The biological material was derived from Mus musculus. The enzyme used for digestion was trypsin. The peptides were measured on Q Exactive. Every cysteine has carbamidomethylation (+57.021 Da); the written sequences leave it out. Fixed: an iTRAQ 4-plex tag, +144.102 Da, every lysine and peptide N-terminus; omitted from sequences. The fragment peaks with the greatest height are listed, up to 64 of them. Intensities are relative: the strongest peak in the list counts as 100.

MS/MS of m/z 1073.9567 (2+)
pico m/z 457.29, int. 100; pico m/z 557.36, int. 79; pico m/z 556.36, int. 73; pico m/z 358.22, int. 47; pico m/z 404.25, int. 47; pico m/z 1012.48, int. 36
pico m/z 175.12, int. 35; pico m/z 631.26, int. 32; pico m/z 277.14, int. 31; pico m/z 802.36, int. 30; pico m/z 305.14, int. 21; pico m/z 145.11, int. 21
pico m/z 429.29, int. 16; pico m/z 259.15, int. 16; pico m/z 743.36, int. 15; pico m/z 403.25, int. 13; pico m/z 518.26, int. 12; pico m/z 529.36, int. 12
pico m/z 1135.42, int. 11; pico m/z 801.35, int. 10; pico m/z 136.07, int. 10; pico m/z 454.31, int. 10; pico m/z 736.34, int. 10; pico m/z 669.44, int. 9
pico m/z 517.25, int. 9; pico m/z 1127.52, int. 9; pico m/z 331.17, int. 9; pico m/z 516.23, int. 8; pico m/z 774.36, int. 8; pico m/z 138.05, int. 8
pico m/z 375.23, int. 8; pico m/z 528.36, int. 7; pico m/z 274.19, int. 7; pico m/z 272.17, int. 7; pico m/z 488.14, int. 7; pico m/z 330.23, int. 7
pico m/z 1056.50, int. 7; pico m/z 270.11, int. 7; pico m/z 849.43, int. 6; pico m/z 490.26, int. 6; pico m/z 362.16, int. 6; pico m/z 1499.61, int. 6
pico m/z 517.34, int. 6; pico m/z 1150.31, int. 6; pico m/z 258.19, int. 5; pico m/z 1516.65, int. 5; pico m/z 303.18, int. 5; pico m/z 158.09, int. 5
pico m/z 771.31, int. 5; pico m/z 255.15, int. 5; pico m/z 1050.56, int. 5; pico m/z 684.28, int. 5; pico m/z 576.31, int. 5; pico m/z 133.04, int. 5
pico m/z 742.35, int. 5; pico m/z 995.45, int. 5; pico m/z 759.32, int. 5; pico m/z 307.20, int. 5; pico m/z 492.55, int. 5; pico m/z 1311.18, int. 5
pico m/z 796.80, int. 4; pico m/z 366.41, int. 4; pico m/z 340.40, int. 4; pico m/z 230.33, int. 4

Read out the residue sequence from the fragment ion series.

The 2+ precursor ion, m/z 1073.9567, has neutral mass 2145.899 Da.

Reading from the C-terminal end, the y series starts at water plus a proton (19.018):
y1 175.12: +156.10 = R
y2 274.19: +99.07 = V
y3 375.23: +101.04 = T
y5 576.31: +201.08 = tentatively N + S, order unknown
y6 736.34: +160.03 = C(+57.02)
y7 849.43: +113.09 = L/I
y8 1012.48: +163.05 = Y
y9 1127.52: +115.04 = D
y? 1516.65: +389.13 = a gap of unknown composition
End of the y ladder to MH+: 630.26 = a gap of unknown composition

b-ion ladder, read starting at the N-terminus, from a single proton (1.007):
b1 305.14: +304.13 = C(+57.02) with the terminal +144.10
b2 362.16: +57.02 = G
b4 516.23: +154.07 = tentatively G + P, order unknown
b5 631.26: +115.03 = D
b6 759.32: +128.06 = Q
b? 1135.42: +376.10 = a gap of unknown composition

Given the precursor mass, the b ion at 759.32 and the y ion at 1127.52 break bonds that are 261.07 apart: tentatively C(+57.02) + T, or M(+15.99) + N, order unknown

That gives CG[gap 154.07]DQ[gap 261.07]DYLC[gap 201.08]TVR; these steps do not settle the rest. L is written for L/I.

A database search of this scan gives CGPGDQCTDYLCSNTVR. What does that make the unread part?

154.07 Da is PG, whose residues add up to 154.074.
261.07 Da is C[Carbamidomethyl]T, whose residues add up to 261.078.
201.08 Da is SN, whose residues add up to 201.075.
Peptide mass: 2145.900 Da (calculated).

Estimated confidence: confident, 99%
What each peak is: 1012.48 y_8; 175.12 y_1; 631.26 b_5; 277.14 a_1; 305.14 b_1; 145.11 tag ion; 1135.42 b_9; 136.07 imm Y; 736.34 y_6; 1127.52 y_9; 516.23 b_4; 375.23 y_3; 274.19 y_2; 270.11 internal PGD; 849.43 y_7; 362.16 b_2; 1499.61 y_12-NH3; 1516.65 y_12; 158.09 y_1-NH3; 576.31 y_5; 133.04 imm C(cam); 995.45 y_8-NH3; 759.32 b_6